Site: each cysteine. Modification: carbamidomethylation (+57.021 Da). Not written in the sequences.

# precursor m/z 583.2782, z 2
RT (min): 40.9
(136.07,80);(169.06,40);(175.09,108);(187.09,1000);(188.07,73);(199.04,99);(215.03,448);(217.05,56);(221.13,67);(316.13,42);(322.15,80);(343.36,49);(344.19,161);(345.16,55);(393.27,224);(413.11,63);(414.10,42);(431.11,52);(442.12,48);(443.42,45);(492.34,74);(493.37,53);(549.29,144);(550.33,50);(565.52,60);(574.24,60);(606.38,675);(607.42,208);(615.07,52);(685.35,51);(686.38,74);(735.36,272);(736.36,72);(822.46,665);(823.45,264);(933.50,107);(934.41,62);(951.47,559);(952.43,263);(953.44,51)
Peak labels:
175.09	y1
322.15	y2
393.27	y3
492.34	y4
549.29	y5
606.38	y6
735.36	y7
822.46	y8
951.47	y9
215.03	b2
344.19	b3
431.11	b4
933.50	y9-H2O
413.11	b4-H2O
187.09	a2
316.13	a3
574.24	precursor-H2O(2+)
550.33	y5+i
607.42	y6+i
736.36	y7+i
823.45	y8+i
952.43	y9+i
Matches:
* DVESEGGVAFR, probability 99%
Error: +0.6 ppm
Intensity explained: 84%
Backbone bonds with an ion: 9 of 10
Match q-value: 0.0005
Specificity: one end was not made by the enzyme
Order not fixed by the main ion series: D1-V2

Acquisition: Proteins were cut into peptides with trypsin. Note that the data were acquired on Orbitrap Fusion with HCD fragmentation. Low-resolution MS/MS; allow 0.5 m/z on fragment masses.